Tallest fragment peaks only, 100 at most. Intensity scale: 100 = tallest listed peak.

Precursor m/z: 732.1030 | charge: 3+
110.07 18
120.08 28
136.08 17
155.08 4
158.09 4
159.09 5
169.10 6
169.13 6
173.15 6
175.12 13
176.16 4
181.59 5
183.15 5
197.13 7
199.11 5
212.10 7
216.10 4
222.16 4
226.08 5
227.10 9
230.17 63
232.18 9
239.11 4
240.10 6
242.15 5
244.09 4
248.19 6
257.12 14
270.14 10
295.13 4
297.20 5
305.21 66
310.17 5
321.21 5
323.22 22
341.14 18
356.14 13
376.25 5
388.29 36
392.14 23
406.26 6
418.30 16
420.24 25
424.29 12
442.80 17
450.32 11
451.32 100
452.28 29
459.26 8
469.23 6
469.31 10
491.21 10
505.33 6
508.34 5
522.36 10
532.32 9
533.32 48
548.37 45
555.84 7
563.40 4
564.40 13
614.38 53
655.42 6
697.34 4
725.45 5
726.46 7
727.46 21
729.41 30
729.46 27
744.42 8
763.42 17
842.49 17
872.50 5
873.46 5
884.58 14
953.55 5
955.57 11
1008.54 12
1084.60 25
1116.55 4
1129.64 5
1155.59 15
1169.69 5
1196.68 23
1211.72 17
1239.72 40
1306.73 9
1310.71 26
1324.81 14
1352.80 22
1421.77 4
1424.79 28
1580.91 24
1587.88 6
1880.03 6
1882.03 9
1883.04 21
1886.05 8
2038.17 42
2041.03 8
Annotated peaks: y1 +K[TMTpro] = 451.32; y2 +Y = 614.38; y3 +D = 729.41; y4 +I = 842.49; y5 +L = 955.57; y8 +PEE = 1310.71; b1 +[TMTpro]-F = 452.28; b2 +K[TMTpro] = 884.58; b2^2 = 442.80; b4^2 +PE = 555.84; b5 +E = 1239.72; b6 +L = 1352.80; b8 +ID = 1580.91; a1 = 424.29; a5 = 1211.72; a6 = 1324.81; internal-PEE = 356.14; internal-PEEL = 469.23; internal-PEELID = 697.34; immonium F = 120.08; immonium Y = 136.08; whole tag = 305.21
Top hit: [TMTpro]-FK[TMTpro]PEELIDYK[TMTpro] - 0.99
Modified residues: a TMTpro tag on the N-terminus, a TMTpro tag on K2 and a TMTpro tag on K10
Formula: C85[13C]21H167N15[15N]6O27
Theoretical neutral mass: 2193.2867 Da
Precursor error: +0.2 ppm
Intensity explained: 38%
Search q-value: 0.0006
Precursor neutral mass: 2193.287 Da

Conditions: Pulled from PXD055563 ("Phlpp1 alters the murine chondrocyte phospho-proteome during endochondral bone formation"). Organism of origin: Mus musculus. Digestion: trypsin. The mass spectrometer used for acquisition was Orbitrap Fusion Lumos.